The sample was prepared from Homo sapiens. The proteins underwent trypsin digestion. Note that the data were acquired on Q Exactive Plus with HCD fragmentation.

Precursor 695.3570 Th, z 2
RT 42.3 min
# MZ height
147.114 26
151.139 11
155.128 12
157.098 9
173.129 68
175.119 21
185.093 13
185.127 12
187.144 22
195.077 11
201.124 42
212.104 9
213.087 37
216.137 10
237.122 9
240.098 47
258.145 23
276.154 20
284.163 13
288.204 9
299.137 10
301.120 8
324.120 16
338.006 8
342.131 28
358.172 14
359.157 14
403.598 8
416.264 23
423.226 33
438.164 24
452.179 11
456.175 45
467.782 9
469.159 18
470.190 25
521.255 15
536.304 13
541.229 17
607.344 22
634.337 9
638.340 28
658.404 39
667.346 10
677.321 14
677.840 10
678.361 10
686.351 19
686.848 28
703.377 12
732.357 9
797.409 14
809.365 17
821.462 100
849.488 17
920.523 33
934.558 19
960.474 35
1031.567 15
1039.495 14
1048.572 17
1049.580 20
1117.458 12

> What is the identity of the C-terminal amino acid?
Arginine (R).

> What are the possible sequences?
(pyro)-QQTDIYK(gg)QIR, secure, 99%

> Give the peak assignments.
175.119 y1; 288.204 y2; 416.264 y3; 658.404 y4; 821.462 y5; 934.558 y6; 467.782 y6^2+; 1049.580 y7; 240.098 b2; 456.175 b4; 1031.567 y7-H2O; 324.120 b3-NH3; 438.164 b4-H2O; 212.104 a2; 686.351 prec-H2O^2+; 686.848 prec-NH3^2+

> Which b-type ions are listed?
b2 and b4.